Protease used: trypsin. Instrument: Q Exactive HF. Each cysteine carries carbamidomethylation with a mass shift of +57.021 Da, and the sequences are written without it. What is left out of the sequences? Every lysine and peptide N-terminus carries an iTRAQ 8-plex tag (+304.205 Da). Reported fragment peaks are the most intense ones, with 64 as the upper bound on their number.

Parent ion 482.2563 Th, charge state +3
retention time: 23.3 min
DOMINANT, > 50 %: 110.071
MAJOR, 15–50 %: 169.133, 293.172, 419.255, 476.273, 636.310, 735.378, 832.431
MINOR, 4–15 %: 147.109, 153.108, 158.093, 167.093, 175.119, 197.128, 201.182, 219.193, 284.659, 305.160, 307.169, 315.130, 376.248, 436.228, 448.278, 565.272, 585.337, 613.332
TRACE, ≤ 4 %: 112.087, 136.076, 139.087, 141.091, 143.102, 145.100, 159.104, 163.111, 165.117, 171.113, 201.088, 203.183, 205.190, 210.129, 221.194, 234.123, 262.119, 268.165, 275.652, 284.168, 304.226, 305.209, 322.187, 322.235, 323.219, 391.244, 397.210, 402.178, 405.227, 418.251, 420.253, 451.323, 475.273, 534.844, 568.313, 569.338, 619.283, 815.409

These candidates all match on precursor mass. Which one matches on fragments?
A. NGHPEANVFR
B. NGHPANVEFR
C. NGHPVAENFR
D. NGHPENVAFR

C = NGHPVAENFR. The b and y ion matches total 8 for A, 9 for B, 12 for C and 8 for D.

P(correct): 99%
Assigned peaks: H immonium = 110.071; R-NH3 immonium = 112.087; y1-NH3 = 158.093; int(PV-CO) = 169.133; int(VA) = 171.113; y1 = 175.119; int(PV) = 197.128; int(AE) = 201.088; int(NF-CO) = 234.123; int(NF) = 262.119; int(PVA) = 268.165; y2-NH3 = 305.160; tag ion = 305.209; b3²⁺ = 307.169; int(AEN) = 315.130; y2 = 322.187; int(PVAE) = 397.210; b5²⁺ = 405.227; b1 = 419.255; y3 = 436.228; a2 = 448.278; b2 = 476.273; y4 = 565.272; a3 = 585.337; b3 = 613.332; y5-NH3 = 619.283; y5 = 636.310; y6 = 735.378; y7-NH3 = 815.409; y7 = 832.431